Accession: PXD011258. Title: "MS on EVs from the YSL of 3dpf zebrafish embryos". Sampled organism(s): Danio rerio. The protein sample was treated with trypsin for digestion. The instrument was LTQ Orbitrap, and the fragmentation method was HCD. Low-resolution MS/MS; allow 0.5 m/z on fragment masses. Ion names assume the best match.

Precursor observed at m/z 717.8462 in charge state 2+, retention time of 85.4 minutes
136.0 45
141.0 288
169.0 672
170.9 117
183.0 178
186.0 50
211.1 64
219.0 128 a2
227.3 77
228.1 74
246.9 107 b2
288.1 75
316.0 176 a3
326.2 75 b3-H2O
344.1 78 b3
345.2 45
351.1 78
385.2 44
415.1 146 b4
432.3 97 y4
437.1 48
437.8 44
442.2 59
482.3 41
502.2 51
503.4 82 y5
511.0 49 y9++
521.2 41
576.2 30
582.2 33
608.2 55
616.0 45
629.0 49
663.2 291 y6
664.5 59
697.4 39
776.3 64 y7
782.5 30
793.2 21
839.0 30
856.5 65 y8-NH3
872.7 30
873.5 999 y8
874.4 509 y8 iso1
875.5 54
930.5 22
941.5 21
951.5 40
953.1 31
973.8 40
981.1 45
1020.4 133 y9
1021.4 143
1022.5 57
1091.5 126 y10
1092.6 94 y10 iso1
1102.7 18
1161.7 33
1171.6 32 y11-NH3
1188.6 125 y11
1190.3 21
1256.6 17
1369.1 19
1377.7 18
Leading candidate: DMPAFPLC(+57.02)ASLGR
Certainty: very high, 99%
Lower-ranked matches: n/a
Modifications: carbamidomethylation on C8
Chemical formula: C62H99N17O18S2
Monoisotopic mass: 1433.6795 Da
Error: -1.2 ppm
Intensity explained: 52%
Backbone bonds with an ion: 8 of 12
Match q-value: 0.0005
Residues whose order the peaks leave open: D1-M2, S10-R13